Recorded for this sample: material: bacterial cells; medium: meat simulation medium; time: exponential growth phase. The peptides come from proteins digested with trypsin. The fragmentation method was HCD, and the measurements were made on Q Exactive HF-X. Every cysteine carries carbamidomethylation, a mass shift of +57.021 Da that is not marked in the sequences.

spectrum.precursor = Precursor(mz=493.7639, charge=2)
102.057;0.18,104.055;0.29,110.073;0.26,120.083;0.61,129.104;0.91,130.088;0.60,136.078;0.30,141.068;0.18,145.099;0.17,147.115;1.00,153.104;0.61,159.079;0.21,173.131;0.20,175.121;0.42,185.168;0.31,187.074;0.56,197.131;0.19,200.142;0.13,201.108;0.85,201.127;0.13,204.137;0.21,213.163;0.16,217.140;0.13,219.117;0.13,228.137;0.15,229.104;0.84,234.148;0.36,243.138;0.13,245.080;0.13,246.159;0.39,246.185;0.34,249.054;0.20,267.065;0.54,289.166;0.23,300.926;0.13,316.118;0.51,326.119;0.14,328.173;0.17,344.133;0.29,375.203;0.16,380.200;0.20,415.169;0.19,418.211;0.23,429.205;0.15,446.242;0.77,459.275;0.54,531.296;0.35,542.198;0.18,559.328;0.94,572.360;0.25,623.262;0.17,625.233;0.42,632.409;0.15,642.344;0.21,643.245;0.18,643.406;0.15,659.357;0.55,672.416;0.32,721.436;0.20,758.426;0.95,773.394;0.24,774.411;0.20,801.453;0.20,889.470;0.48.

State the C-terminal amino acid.
Arginine (R).

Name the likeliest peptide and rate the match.
PMVQLEGGR
Certainty: probable, 90%
Also possible: VAGFAHEAGK, outside chance, 5%
Another sequence also explains some of the peaks.

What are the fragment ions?
175.121 [y1] | 289.166 [y3] | 418.211 [y4] | 531.296 [y5] | 659.357 [y6] | 758.426 [y7] | 889.470 [y8] | 229.104 [b2] | 328.173 [b3] | 201.108 [a2] | 102.057 [E immonium] | 104.055 [M immonium]

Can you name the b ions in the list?
b2 and b3.

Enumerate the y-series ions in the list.
y1, y3, y4, y5, y6, y7 and y8.

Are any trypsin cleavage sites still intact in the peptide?
None were missed.